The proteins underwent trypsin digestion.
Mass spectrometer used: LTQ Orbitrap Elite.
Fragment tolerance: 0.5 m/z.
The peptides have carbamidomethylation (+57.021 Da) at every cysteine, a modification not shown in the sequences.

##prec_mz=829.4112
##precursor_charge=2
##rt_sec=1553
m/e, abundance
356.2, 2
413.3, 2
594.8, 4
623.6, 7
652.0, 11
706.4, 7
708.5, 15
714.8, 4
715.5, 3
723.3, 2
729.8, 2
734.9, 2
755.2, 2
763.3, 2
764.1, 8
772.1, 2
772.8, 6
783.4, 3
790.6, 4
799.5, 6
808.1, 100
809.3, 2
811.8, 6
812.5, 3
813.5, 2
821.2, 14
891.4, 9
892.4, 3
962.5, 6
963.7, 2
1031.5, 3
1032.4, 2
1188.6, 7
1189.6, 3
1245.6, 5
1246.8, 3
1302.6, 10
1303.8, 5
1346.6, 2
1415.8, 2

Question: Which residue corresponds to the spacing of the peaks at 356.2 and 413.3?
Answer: The step is 57.1; glycine (G) has residue mass 57.0 and matches it.

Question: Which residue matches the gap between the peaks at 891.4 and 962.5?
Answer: The residue mass of alanine (A) is 71.0, which matches the gap of 71.1.

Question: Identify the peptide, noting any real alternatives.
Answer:
1. [Carbamyl]-AQIGGPEAGKSEQSGAK (probable)

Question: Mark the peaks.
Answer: {"356.2": "b3", "413.3": "b4", "594.8": "y12 2+", "652.0": "y14 2+", "706.4": "y7", "708.5": "y15 2+", "821.2": "parent-NH3 2+", "891.4": "y9", "892.4": "y9 isotope", "962.5": "y10", "1188.6": "y12", "1189.6": "y12 isotope", "1245.6": "y13", "1246.8": "y13 isotope", "1302.6": "y14", "1303.8": "y14 isotope"}

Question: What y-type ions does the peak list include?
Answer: y7, y9, y10, y12, y13, y14 and y15.

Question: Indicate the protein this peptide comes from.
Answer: Heat shock protein beta-1 (Hspb1, P14602), residues 193 to 209.

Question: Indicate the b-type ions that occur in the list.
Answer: b3 and b4.